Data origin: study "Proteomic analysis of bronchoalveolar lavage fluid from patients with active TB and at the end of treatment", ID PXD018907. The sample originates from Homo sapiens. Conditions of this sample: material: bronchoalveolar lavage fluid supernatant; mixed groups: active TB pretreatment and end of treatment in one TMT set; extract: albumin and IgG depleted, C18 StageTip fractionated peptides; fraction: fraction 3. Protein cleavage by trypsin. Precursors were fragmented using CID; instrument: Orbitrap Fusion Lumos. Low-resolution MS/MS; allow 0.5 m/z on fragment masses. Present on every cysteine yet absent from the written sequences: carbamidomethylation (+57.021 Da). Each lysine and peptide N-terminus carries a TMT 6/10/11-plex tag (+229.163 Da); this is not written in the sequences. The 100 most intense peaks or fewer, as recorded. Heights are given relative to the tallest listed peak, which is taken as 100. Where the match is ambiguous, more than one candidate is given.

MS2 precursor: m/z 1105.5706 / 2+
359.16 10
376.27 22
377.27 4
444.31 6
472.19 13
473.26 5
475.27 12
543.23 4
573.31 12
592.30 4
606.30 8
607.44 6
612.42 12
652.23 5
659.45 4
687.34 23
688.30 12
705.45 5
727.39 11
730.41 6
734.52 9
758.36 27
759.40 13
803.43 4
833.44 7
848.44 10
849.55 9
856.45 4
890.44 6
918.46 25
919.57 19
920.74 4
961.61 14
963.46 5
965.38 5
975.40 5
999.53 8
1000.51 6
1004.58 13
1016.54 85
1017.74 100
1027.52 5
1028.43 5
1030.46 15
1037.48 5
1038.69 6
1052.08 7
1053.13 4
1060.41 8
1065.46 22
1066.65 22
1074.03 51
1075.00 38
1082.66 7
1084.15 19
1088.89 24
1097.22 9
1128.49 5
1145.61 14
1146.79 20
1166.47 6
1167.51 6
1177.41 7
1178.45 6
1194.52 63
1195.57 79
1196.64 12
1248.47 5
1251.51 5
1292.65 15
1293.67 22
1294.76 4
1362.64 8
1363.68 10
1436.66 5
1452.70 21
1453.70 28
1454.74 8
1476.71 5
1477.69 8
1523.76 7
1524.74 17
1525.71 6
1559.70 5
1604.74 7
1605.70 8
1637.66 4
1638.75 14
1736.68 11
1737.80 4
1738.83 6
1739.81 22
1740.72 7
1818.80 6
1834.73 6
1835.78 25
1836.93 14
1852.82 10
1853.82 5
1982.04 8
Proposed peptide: EITNACFEPANQMVK - 99%
Share of listed intensity explained: 39%
Cleavages seen: 13 of 14
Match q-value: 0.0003
Precursor neutral mass: 2209.127 Da
Peptide ends: one end was not made by the enzyme
Residues the ladder does not order: P9-A10
Fragment matches: y1 376.27, y2 475.27, y3 606.30, y4 734.52, y5 848.44, y7 1016.54, y8 1145.61, y9 1292.65, y10 1452.70, y11 1523.76, y12 1637.66, y13 1738.83, b1 359.16, b2 472.19, b3 573.31, b4 687.34, b5 758.36, b6 918.46, b7 1065.46, b8 1194.52, b10 1362.64, b11 1476.71, b12 1604.74, y7-NH3 999.53, y8-NH3 1128.49, b8-NH3 1177.41, a2 444.31, a4 659.45, a5 730.41, a6 890.44, a7 1037.48, a8 1166.47, y1 13C 377.27, b2 13C 473.26, b4 13C 688.30, b5 13C 759.40, y7-NH3 13C 1000.51, b8-NH3 13C 1178.45, b12 13C 1605.70